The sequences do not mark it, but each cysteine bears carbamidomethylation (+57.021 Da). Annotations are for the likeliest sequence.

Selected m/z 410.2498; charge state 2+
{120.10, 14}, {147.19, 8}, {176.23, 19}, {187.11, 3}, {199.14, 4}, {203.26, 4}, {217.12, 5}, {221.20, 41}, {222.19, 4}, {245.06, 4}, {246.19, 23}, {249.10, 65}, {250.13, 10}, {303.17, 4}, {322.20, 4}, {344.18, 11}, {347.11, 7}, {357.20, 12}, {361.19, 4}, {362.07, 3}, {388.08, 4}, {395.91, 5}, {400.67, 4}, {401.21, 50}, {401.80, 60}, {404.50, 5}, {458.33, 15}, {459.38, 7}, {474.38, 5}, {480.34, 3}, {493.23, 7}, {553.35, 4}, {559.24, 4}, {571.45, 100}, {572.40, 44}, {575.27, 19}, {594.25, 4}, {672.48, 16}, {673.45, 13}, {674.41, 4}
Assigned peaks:
* 571.45 = y5
* 249.10 = b2
* 401.21 = p-H2O++
* 572.40 = y5 isotope
* 221.20 = a2
* 672.48 = y6
* 458.33 = y4
* 673.45 = b6
* 357.20 = y3
* 344.18 = b3-H2O
* 147.19 = y1
* 553.35 = y5-H2O
* 674.41 = b6 isotope
First choice: FTLTPIK, probability 0.95
PTMs: none | Elemental formula: C40H66N8O10 | Monoisotopic mass: 818.4902 Da | Precursor mass error: -6.3 ppm | Bond coverage: 5 of 6 | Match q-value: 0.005 | Source protein: Brix domain-containing protein (AB1Y20_020202, A0AB34JWQ9) | Location: 226-232 | Species: Prymnesium parvum | Order not fixed by the main ion series: P5-I6

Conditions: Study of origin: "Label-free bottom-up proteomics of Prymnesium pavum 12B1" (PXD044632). Source species: Prymnesium parvum. Conditions of this sample: strain: 12B1; material: lyophilized cell pellet; extract: tryptic peptides (urea/SDS lysate). Proteolytic enzyme: trypsin. The instrument in this experiment was Orbitrap Fusion; ions were fragmented by CID. The fragment scans are low resolution (about ±0.5 m/z).